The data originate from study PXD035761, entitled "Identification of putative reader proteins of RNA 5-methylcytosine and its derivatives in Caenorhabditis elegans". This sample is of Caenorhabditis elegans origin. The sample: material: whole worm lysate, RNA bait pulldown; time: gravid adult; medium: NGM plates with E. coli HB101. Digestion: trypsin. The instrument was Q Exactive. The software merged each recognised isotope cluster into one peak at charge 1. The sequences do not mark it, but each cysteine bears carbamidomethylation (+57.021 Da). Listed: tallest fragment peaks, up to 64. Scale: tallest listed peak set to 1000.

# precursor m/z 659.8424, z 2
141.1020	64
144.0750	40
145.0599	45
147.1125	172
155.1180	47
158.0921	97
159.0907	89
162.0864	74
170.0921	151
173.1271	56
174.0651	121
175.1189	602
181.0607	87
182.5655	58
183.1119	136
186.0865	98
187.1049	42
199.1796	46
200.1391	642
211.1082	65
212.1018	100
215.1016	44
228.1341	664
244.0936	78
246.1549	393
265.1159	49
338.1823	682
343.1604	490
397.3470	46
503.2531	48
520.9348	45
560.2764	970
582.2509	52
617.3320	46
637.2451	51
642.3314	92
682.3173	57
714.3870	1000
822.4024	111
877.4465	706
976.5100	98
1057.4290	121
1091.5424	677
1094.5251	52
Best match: NLDVYPNISQR
Confidence: 0.99
Could also be: n/a
Modified residues: none
Molecular formula: C57H91N17O19
Explained intensity: 56%
Cleavages seen: 6 of 10
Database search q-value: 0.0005
From protein: Condensin complex subunit capg-1 (capg-1, G5EFJ4)
Protein positions: 550-560
Neutral mass: 1317.670 Da
Order not shown by the fragments: N1-L2, N7-Q10
Labelled peaks: 175.1189 y1, 617.3320 y5, 714.3870 y6, 877.4465 y7, 976.5100 y8, 1091.5424 y9, 228.1341 b2, 343.1604 b3, 158.0921 y1-NH3, 211.1082 b2-NH3, 200.1391 a2, 187.1049 int. DV-CO, 212.1018 int. PN, 215.1016 int. DV